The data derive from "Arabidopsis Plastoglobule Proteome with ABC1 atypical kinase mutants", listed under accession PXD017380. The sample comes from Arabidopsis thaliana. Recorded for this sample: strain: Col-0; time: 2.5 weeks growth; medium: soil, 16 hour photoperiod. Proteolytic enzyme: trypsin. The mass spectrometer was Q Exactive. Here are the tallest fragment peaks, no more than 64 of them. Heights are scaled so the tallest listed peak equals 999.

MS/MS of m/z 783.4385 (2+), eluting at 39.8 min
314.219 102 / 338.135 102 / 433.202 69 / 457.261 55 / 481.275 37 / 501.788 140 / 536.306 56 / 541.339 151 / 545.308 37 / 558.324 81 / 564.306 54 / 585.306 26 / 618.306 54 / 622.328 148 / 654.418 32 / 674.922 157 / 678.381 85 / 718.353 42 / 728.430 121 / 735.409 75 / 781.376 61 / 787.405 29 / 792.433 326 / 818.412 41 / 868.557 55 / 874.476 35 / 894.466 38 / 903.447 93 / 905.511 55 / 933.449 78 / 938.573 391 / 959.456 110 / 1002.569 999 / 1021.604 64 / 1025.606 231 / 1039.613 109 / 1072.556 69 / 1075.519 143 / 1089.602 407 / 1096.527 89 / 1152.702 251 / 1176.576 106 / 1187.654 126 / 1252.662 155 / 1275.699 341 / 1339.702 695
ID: LISYSPLGLGM(ox)LTGK
Chance of being right: 99%
Mods: oxidation on M11; Calculated mass: 1564.8535 Da; Share of listed intensity explained: 66%; Bond coverage: 8 of 14; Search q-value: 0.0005; Order not fixed by the main ion series: G10-K15
Ions assigned: 338.135: internal-SYS, 501.788: y10++, 536.306: y11-H2O++, 545.308: y11++, 558.324: y6-CH4SO, 564.306: b5, 585.306: internal-PLGLGM(ox), 622.328: y6, 728.430: y8-CH4SO, 735.409: y7, 792.433: y8, 905.511: y9, 938.573: y10-CH4SO, 1002.569: y10, 1025.606: y11-CH4SO, 1089.602: y11, 1252.662: y12, 1275.699: y13-CH4SO, 1339.702: y13